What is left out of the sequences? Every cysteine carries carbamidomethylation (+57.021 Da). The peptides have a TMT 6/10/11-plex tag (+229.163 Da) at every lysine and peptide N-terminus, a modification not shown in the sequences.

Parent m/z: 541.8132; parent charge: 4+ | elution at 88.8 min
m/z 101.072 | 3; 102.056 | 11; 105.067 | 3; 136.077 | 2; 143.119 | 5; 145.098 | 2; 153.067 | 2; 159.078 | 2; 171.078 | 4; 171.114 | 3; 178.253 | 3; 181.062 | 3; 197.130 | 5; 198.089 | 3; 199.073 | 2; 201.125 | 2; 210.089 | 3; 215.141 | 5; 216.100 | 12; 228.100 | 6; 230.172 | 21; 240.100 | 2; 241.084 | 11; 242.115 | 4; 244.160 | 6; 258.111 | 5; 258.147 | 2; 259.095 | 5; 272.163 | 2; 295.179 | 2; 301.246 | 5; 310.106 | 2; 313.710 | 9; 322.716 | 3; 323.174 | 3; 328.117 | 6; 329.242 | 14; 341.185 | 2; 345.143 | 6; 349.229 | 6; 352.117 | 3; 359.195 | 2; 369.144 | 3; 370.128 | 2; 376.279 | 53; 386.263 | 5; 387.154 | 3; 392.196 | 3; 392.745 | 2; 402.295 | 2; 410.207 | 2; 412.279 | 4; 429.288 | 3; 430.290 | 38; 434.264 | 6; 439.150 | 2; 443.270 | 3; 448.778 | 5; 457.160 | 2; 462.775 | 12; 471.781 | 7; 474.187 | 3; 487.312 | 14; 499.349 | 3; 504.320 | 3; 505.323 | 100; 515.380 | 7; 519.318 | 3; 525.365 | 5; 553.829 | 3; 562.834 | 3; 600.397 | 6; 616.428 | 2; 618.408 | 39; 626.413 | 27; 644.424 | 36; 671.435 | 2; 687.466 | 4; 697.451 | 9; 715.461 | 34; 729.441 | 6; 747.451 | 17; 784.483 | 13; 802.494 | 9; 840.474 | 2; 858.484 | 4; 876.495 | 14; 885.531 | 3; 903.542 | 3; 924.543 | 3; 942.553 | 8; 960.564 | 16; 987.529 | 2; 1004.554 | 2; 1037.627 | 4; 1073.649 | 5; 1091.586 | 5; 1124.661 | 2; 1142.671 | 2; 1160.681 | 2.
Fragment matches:
y1 +K	376.28
y2 +E	505.32
y3 +I	618.41
y4 +E	747.45
y5 +E	876.50
y6 +Q	1004.55
y7 +S	1091.59
b1 +V	329.24
b2 +T	430.29
b4 +IT	644.42
b5 +A	715.46
b6 +S	802.49
b7 +T	903.54
b8 +G	960.56
b9 +L	1073.65
b10 +S	1160.68
y2-H2O	487.31
y2-H2O²⁺	244.16
y3-H2O	600.40
y4-H2O	729.44
y5-H2O	858.48
y6-NH3	987.53
b2-H2O	412.28
b3-H2O	525.37
b4-H2O	626.41
b5-H2O	697.45
b6-H2O	784.48
b7-H2O	885.53
b8-H2O	942.55
b10-H2O	1142.67
a1	301.25
a2	402.30
a3	515.38
a4	616.43
a5	687.47
internal GL-CO	143.12
internal AS	159.08
internal GL	171.11
internal TI-H2O	197.13
internal SQ-H2O	198.09
internal LS	201.13
internal TI	215.14
internal SQ	216.10
internal QE-H2O	240.10
internal EE-H2O	241.08
internal QE	258.11
internal GLS	258.15
internal EE	259.10
internal TGL	272.16
internal SQE	345.14
internal STGL	359.20
internal QEE-H2O	369.14
internal QEE	387.15
internal SQEE	474.19
Q immonium	101.07
E immonium	102.06
tag ion	230.17
Potential peptides: {"VTITASTGLSQEEIEK": 0.99}
Molecular formula: C88[13C]8H164N20[15N]2O33
Monoisotopic mass: 2163.2040 Da
Precursor error: +9.1 ppm
Backbone bonds with an ion: 14 of 15
Protein match: Chaperone protein DnaK (dnaK, B8FUN4)
Order taken from the database: I3-T4

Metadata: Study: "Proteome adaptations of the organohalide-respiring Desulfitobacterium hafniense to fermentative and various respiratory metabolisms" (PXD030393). Sample origin: Desulfitobacterium hafniense DCB-2. Sample details: strain: DCB-2; material: cells; extract: OFF-Gel peptide fraction; fraction: 02. Digestion: trypsin. Fragmentation by HCD; spectra measured on Orbitrap Fusion Lumos.